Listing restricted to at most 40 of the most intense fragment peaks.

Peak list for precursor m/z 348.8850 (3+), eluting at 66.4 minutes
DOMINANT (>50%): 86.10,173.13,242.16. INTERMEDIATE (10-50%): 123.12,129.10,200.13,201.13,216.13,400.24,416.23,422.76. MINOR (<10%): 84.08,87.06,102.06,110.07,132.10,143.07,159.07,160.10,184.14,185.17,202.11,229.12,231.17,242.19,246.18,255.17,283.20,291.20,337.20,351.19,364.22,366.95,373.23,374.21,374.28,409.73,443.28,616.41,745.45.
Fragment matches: 246.18 -> y(2); 374.28 -> y(3); 616.41 -> y(5); 745.45 -> y(6); 373.23 -> y(6)²⁺; 422.76 -> y(7)²⁺; 201.13 -> b(2); 400.24 -> b(7)²⁺; 364.22 -> y(6)-H2O²⁺; 173.13 -> a(2); 84.08 -> imm(K-NH3); 86.10 -> imm(L/I); 102.06 -> imm(E)
Rank 1: SLVEELKKV
Confidence: confident, 99%
Modified residues: none
Theoretical neutral mass: 1043.6227 Da
Mass error: +10.0 ppm
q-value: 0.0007
Protein match: Kinectin (KTN1, Q86UP2)
Species: Homo sapiens
Observed mass: 1043.633 Da
Order not shown by the fragments: S1-L2, E5-L6, K8-V9

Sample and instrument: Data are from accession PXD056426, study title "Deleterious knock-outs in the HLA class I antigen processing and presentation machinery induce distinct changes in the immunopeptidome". Species sampled: Homo sapiens. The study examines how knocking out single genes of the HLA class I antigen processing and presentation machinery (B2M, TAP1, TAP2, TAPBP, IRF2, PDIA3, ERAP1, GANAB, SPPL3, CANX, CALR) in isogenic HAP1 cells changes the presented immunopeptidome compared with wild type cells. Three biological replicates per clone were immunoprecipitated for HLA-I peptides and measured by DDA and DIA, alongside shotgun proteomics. Sample details: strain: HAP1; material: cultured cells; extract: HLA class I immunopeptides (W6/32 immunoprecipitation). The peptides were analyzed without enzymatic digestion. Peptides were fragmented with HCD and the spectra were recorded on Q Exactive HF.